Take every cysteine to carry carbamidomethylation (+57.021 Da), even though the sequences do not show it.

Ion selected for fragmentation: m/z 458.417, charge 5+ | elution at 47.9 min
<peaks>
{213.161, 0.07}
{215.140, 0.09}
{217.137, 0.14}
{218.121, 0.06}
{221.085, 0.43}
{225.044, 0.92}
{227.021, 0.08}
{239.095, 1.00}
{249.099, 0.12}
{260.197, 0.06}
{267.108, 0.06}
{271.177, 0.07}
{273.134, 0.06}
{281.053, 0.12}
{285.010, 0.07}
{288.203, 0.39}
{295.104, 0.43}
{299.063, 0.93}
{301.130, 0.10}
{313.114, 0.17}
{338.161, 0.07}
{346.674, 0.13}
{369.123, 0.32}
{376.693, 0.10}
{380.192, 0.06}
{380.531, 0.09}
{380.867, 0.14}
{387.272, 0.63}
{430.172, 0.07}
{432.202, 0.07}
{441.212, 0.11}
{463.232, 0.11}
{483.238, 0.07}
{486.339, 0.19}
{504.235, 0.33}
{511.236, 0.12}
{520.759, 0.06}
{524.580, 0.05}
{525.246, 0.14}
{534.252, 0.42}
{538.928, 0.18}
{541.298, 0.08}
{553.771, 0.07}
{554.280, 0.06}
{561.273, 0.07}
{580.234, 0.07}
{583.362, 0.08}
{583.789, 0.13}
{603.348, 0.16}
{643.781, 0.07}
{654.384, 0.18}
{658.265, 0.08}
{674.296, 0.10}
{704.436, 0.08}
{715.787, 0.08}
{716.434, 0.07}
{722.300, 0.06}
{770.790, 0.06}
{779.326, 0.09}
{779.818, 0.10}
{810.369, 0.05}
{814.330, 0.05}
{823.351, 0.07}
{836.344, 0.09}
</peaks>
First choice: MLEHYPSTYVWENNVVIR + a calcium ion in place of two protons (+37.947 Da) (site open)
Reliability: possible
Precursor neutral mass: 2287.049 Da
Ions assigned: y3 387.272, y8++ 534.252, y2 288.203, y4 486.339, a2 217.137, y8-H2O++ 525.246, y9++ 583.789, b4 511.236, y7++ 441.212, b5 674.296, y5-NH3 583.362, a4 483.238, y2-NH3 271.177, y7-H2O++ 432.202, int EHY 430.172, int LEH 380.192

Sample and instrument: Species of origin: Galleria mellonella. The sample: material: saliva; time: larva; medium: beeswax. Cleavage enzyme: trypsin. Instrument for these spectra: Q Exactive HF.